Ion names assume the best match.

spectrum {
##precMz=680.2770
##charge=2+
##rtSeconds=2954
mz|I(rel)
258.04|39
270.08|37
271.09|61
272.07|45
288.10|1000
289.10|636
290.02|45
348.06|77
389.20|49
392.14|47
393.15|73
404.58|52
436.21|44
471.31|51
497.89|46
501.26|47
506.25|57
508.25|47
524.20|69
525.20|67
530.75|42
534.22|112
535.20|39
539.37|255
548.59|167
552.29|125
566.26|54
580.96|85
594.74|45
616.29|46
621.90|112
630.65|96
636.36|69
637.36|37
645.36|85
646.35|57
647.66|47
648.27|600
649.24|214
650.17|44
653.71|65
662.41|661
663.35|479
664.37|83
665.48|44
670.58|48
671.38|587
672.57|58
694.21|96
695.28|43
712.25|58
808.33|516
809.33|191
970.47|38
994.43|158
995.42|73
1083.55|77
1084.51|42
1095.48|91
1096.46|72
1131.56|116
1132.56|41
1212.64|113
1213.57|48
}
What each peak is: 436.21: y(3), 648.27: y(5), 808.33: y(6), 994.43: y(7), 497.89: y(7)²⁺, 1095.48: y(8), 548.59: y(8)²⁺, 552.29: b(4), 712.25: b(5), 539.37: y(8)-H2O²⁺, 694.21: b(5)-H2O, 524.20: a(4), 534.22: b(4)-H2O or y(4)-NH3, 671.38: p-H2O²⁺, 649.24: y(5) 13C, 695.28: b(5)-H2O 13C, 995.42: y(7) 13C, 1096.46: y(8) 13C
Peptide: YTTWC[Carbamidomethyl]PDC[Carbamidomethyl]TR - 99%
Theoretical neutral mass: 1358.5384 Da; Precursor error: +0.8 ppm; Matched intensity: 38%; Bond coverage: 5 of 9; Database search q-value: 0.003; Protein: Thioredoxin (HNR31_001742, A0A7W0BXW1); Protein positions: 25-34; Taxon: Thermaerobacillus caldiproteolyticus; Neutral mass: 1358.539 Da; Peptide ends: one end was not made by the enzyme; Order not fixed by the main ion series: Y1-T2, P6-D7, C8-R10

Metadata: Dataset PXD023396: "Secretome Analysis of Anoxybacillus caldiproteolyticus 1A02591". Taxon: Thermaerobacillus caldiproteolyticus. Secreted proteases of a thermophilic deep-sea hydrothermal vent bacterium were surveyed to understand its role in organic nitrogen degradation. The strain was grown in casein medium and the culture supernatant proteome was analysed in a single run. Protein cleavage by trypsin. The mass spectrometer used was LTQ Orbitrap Elite, with CID as the fragmentation method. Fragments were measured at unit resolution, so match them within 0.5 m/z.